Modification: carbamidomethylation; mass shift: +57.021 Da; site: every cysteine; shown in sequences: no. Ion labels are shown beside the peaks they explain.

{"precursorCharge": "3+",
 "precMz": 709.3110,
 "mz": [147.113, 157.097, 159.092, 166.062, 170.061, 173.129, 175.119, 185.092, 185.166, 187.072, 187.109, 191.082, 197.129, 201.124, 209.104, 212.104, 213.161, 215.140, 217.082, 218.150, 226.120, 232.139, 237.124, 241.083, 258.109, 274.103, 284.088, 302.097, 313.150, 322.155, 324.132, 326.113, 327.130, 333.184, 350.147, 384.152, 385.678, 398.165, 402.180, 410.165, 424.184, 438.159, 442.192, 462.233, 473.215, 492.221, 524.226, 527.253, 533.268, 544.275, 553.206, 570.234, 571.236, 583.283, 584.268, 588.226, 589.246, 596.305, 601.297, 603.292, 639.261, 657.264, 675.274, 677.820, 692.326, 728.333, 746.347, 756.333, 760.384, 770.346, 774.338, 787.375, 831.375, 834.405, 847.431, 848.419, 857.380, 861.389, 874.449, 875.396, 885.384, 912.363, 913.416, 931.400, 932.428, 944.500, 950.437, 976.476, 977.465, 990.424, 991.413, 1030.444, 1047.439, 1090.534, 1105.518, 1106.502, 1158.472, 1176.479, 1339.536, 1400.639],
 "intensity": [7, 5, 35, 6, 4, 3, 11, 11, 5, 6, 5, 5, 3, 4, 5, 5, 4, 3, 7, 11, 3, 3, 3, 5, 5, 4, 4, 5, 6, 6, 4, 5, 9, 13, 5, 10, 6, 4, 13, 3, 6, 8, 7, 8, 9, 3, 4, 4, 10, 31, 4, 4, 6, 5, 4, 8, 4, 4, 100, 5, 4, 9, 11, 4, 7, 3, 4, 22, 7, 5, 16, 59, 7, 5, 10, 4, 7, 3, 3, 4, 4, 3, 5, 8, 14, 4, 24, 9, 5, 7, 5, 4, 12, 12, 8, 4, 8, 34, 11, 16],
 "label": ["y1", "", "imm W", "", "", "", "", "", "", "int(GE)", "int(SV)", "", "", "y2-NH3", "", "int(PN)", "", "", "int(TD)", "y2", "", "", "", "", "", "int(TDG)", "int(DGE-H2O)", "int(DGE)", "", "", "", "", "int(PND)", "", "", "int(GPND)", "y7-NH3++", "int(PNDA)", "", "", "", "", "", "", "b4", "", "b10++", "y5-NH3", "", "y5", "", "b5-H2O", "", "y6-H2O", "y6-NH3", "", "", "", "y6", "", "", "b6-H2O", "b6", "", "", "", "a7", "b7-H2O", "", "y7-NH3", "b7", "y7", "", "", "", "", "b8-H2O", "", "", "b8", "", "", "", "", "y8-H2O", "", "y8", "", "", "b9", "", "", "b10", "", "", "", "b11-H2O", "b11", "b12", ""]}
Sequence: TFHSDSVTDGEYWGPNDAK (very strong)
Modifications: none
Elemental formula: C93H128N24O34
Monoisotopic mass: 2124.9025 Da
Bond coverage: 12 of 18
Protein match: Methyltransferase (SMACR_09545, A0A8S8ZWZ3)
Position in protein: 102-120
Observed mass: 2124.911 Da
Stretches of unproven order: T1-S4, D5-S6, P15-D17

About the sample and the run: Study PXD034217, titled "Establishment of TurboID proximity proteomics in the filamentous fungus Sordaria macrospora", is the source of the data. Source organism: Sordaria macrospora. Sample details: material: mycelium; medium: Sordaria Westergaard's medium with 50 nM biotin and 40 mg/L arginine; time: 4 days growth; treatment: biotin boost 10 µM, 30 min; extract: biotin affinity purification (Strep-Tactin). The digesting enzyme was trypsin. Measured on Q Exactive HF. Fragment peaks have been charge-reduced to 1+ wherever their charge could be determined.